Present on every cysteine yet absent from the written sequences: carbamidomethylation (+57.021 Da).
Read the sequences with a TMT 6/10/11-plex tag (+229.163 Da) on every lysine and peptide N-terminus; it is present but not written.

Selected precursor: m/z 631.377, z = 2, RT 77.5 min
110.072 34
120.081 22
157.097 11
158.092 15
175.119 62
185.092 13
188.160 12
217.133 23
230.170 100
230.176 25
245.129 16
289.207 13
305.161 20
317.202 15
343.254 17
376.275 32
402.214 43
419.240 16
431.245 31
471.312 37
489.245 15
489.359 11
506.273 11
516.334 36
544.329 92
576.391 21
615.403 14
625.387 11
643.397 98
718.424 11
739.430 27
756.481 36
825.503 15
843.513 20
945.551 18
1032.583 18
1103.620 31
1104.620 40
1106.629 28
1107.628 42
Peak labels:
mz,ion
175.119,y(1) +R
419.240,y(3) +PF
506.273,y(4) +S
718.424,y(6) +VI
945.551,y(9) +GGI
317.202,b(1) +S
431.245,b(3) +GG
544.329,b(4) +I
643.397,b(5) +V
756.481,b(6) +I
843.513,b(7) +S
158.092,y(1)-NH3
305.161,y(2)-NH3
402.214,y(3)-NH3
489.245,y(4)-NH3
625.387,b(5)-H2O
825.503,b(7)-H2O
289.207,a(1)
516.334,a(4)
615.403,a(5)
157.097,internal-SP-CO
185.092,internal-SP
217.133,internal-PF-CO
245.129,internal-PF
120.081,F immonium
230.170,tag ion
Rank 1: SGGIVISPFR
Confidence: firm
Formula: C55[13C]4H97N14[15N]O15
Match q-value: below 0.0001
Source protein: Coiled-coil domain-containing protein 6 (CCDC6, Q16204)
Position in protein: 46-55
Neutral mass: 1260.739 Da
Order not fixed by the main ion series: P8-F9

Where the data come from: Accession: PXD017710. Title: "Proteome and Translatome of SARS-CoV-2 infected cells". Species of origin: Homo sapiens. Sample conditions: run type: fraction series; material: cells; fraction: 7. Digested with trypsin. Peptides were fragmented with HCD and the spectra were recorded on Q Exactive HF.